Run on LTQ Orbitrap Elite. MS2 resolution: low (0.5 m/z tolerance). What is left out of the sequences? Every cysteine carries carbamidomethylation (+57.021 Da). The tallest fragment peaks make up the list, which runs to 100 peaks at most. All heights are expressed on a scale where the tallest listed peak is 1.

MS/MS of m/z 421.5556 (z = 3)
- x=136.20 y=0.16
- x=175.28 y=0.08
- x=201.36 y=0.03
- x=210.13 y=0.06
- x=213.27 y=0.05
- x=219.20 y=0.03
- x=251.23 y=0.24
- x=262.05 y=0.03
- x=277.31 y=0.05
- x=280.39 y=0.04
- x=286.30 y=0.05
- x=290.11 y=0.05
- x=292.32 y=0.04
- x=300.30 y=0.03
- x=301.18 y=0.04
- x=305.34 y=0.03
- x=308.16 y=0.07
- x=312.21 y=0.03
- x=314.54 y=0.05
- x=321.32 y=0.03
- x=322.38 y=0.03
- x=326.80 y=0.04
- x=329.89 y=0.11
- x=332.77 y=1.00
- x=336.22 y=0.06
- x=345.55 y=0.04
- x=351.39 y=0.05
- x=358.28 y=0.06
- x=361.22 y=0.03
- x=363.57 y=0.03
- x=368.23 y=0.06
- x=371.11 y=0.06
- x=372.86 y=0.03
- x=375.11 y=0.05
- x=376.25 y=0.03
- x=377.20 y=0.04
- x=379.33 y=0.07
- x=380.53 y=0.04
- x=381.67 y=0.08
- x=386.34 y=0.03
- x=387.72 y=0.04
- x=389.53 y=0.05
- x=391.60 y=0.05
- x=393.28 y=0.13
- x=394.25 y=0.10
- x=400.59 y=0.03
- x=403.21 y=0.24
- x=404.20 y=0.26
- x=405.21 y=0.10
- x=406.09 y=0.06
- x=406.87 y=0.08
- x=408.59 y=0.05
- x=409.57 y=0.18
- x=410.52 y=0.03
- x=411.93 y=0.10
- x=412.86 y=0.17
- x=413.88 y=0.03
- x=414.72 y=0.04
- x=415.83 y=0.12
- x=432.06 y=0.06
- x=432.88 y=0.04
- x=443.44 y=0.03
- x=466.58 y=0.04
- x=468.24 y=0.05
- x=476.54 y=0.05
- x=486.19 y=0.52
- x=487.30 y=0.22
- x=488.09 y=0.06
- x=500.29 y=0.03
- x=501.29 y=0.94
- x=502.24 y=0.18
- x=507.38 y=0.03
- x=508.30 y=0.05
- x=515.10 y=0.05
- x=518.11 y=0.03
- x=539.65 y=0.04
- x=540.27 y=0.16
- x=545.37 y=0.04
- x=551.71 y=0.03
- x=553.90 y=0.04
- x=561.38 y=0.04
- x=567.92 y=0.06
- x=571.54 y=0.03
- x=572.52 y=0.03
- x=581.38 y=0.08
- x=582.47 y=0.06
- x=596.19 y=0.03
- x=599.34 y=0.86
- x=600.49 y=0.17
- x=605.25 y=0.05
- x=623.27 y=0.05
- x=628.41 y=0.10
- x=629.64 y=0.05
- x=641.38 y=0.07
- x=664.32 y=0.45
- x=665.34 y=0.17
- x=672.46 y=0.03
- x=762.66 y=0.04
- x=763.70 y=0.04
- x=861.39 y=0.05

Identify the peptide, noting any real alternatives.
QEIT[Phospho]LPPTRK (good, 85%)

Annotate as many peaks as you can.
404.20 y3 | 501.29 y4 | 251.23 y4++ | 371.11 b3 | 664.32 b6-H3PO4 | 332.77 b6-H3PO4++ | 381.67 b6++ or b7-H3PO4++ | 415.83 precursor-H2O+++ | 502.24 y4 isotope

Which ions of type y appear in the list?
y3 and y4.

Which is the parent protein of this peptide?
Cell surface glycoprotein MUC18 (Mcam, Q8R2Y2), residues 598 to 607.

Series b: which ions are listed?
b3.